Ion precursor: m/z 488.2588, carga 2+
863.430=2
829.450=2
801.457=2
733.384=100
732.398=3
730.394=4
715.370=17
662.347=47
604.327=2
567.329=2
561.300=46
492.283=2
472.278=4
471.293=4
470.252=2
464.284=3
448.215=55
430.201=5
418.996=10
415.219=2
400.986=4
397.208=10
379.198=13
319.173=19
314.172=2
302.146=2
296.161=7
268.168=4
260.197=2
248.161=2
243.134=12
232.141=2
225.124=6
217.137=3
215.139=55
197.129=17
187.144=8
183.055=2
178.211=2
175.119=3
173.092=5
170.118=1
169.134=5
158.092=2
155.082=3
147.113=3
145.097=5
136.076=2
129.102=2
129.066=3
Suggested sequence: EIATIESGR
How sure: 0.99
Chemical formula: C40H70N12O16
Mass error: -0.2 ppm
Intensity explained: 79%
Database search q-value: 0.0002
Neutral mass: 974.503 Da
Order not shown by the fragments: E1-I2
Fragment annotation:
- 145.10: internal-AT-CO
- 155.08: internal-AT-H2O
- 158.09: y1-NH3
- 173.09: internal-AT
- 175.12: y1
- 215.14: a2
- 225.12: b2-H2O
- 232.14: y2
- 243.13: b2
- 296.16: b3-H2O
- 302.15: y3-NH3
- 314.17: b3
- 319.17: y3
- 397.21: b4-H2O
- 415.22: b4
- 430.20: y4-H2O
- 448.22: y4
- 561.30: y5
- 662.35: y6
- 715.37: y7-H2O
- 733.38: y7
- 829.45: y8-NH3

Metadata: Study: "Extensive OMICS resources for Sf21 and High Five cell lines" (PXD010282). Species in the dataset: Spodoptera frugiperda and Trichoplusia ni. Sample details: strain: High Five; material: cells; extract: tryptic peptides, high pH reversed-phase prefractionated; method: MaxQuant Andromeda peak list, HCD FTMS. For digestion, trypsin was used. Multiply charged fragments may be listed at their singly charged m/z, since the data were charge-deconvoluted.